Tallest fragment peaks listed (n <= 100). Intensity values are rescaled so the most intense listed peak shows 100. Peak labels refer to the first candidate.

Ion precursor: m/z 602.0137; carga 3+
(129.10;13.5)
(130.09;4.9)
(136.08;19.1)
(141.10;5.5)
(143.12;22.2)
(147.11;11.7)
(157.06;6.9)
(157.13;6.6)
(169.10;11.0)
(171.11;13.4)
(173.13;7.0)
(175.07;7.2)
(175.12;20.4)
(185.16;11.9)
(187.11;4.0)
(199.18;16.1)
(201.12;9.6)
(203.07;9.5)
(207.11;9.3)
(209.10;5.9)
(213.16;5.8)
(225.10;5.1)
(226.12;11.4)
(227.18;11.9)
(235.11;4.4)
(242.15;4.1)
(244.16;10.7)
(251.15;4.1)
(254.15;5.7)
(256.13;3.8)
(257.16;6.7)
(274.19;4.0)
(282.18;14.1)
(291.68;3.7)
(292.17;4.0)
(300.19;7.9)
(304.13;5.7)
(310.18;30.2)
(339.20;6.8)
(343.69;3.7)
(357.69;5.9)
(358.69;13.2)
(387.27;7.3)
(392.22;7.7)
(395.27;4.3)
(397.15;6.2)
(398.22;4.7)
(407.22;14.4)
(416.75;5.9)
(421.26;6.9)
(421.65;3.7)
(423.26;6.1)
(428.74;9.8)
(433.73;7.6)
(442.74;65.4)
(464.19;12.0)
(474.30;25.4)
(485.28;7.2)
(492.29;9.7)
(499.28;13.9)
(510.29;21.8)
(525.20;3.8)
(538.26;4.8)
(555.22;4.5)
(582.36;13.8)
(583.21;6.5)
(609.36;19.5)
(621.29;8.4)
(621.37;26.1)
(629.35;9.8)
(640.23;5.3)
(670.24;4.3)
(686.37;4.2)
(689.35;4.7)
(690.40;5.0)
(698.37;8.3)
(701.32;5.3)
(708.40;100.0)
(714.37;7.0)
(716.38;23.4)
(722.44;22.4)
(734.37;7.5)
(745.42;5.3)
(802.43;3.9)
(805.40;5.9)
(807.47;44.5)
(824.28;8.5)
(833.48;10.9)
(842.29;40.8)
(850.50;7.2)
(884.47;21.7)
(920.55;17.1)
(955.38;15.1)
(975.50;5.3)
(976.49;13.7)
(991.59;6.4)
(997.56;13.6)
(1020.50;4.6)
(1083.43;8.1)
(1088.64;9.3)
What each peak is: 175.12 = y1 +R, 274.19 = y2 +V, 387.27 = y3 +I, 474.30 = y4 +S, 621.37 = y5 +F, 708.40 = y6 +S, 807.47 = y7 +V, 920.55 = y8 +L, 991.59 = y9 +A, 1088.64 = y10 +P, 171.11 = b2 +AV, 421.26 = b4 +LH, 492.29 = b5 +A, 629.35 = b6 +H, 716.38 = b7 +S, 358.69 = b7 2+, 407.22 = b8 2+ +P, 884.47 = b9 +A, 442.74 = b9 2+, 997.56 = b10 +L, 499.28 = b10 2+, 257.16 = y2-NH3, 690.40 = y6-H2O, 698.37 = b7-H2O, 398.22 = b8-H2O 2+, 433.73 = b9-H2O 2+, 143.12 = a2, 141.10 = int. PA-CO, 169.10 = int. PA, 173.13 = int. SI-CO, 185.16 = int. VL-CO, 187.11 = int. VS, 201.12 = int. SI, 207.11 = int. SF-CO, 209.10 = int. HA, 213.16 = int. VL, 225.10 = int. HS, 235.11 = int. SF, 251.15 = int. LH, 256.13 = int. SPA, 282.18 = int. PAL, 300.19 = int. LVS
Sequences that fit:
* AVLHAHSPALVSFSIVR - 99%
Modified residues: none
Molecular formula: C83H134N24O21
Precursor mass error: +2.1 ppm
Explained intensity: 54%
Cleavages seen: 14 of 16
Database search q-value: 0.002
Protein: L-fuculose phosphate aldolase FucA (fucA, L7VR51)
Protein's organism: Thermoclostridium stercorarium
Precursor neutral mass: 1803.019 Da
Residues whose order the peaks leave open: A1-V2, L3-H4

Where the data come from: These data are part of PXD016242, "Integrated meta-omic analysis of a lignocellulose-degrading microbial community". Cells separated from substrate by centrifugation, bead-beating lysis, SDS-PAGE with each lane cut into 16 slices, in-gel trypsin digestion, C18 desalting; nanoLC-MS/MS on Q Exactive, 90 min gradient, data-dependent top-10, label-free quantification. Experimental condition: organism: SEM1b microbial consortium (Ruminiclostridium thermocellum, Coprothermobacter proteolyticus, Methanothermobacter thermautotrophicus and others); material: cells from culture; medium: spruce cellulose medium; time: 13 h. Protease used: trypsin. Mass spectrometer: Q Exactive. Fragmentation method: HCD.